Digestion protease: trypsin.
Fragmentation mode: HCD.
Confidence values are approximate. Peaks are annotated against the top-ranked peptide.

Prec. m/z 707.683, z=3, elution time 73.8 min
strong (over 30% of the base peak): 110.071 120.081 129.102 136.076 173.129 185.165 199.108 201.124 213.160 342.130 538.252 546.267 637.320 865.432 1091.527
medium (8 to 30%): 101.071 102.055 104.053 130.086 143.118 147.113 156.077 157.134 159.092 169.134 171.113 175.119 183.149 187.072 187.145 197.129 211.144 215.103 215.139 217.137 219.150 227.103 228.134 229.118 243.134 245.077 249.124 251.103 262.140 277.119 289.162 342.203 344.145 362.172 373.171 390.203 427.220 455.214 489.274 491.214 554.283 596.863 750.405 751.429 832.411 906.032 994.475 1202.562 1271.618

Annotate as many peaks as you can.
102.055: imm. E, 120.081: imm. F, 129.102: y1-H2O, 130.086: y1-NH3, 147.113: y1, 171.113: internal PT-CO, 185.165: a2, 199.108: internal PT, 201.124: internal DI-CO, 213.160: b2, 215.103: internal VD, 215.139: internal LE-CO, 227.103: internal EP, 229.118: internal DI, 243.134: internal LE, 245.077: internal DE, 249.124: internal EF-CO, 262.140: y2, 277.119: internal EF, 342.130: internal DEP, 342.203: b3, 344.145: internal VDE, 362.172: internal FVD, 373.171: y3-H2O, 390.203: internal LEF, 455.214: internal PEDI, 489.274: b4, 491.214: internal EFVD, 538.252: y4, 546.267: y9(2+), 554.283: internal PEDIV, 637.320: y5, 750.405: y6, 832.411: b7, 865.432: y7, 994.475: y8, 1091.527: y9, 1271.618: y11-H2O

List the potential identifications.
- VLEFVDEPTPEDIVFEDK [high, 99%]